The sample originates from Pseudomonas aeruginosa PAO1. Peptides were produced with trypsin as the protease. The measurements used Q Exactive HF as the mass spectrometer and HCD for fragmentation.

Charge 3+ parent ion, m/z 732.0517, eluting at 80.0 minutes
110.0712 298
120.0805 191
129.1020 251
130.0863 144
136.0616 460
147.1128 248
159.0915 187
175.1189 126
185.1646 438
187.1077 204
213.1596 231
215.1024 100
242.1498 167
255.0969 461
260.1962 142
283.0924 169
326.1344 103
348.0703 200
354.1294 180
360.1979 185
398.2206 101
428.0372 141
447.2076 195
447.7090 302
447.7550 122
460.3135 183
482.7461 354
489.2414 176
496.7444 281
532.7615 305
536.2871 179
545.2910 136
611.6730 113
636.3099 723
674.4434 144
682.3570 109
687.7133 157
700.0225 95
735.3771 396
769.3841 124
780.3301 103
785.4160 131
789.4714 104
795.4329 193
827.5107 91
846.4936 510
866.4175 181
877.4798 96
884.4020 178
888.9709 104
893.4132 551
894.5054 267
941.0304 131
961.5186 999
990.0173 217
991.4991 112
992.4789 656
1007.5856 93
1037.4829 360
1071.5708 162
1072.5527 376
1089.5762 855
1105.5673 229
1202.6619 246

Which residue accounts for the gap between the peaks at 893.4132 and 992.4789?
Delta = 99.0657; match: valine (V) (residue mass 99.0684).

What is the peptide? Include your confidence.
- VIKDS(ph)VGNVLQDGDTITVIK | confident, 99%

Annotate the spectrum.
y1-H2O 129.1020, y1-NH3 130.0863, y1 147.1128, a2 185.1646, b2 213.1596, int. LQ 242.1498, y2 260.1962, b8-H3PO4++ 398.2206, b8++ 447.2076, b9-H3PO4++ 447.7550, y4 460.3135, b9++ 496.7444, y10-H2O++ 536.2871, y10++ 545.2910, y6 674.4434, y7 789.4714, b8-H3PO4 795.4329, y8 846.4936, b8 893.4132, b9-H3PO4 894.5054, y9 961.5186, y18++ 991.4991, b9 992.4789, b10-H3PO4 1007.5856, y10-H2O 1071.5708, y10-NH3 1072.5527, y10 1089.5762, b10 1105.5673, y11 1202.6619

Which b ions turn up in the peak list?
b2, b8, b9 and b10.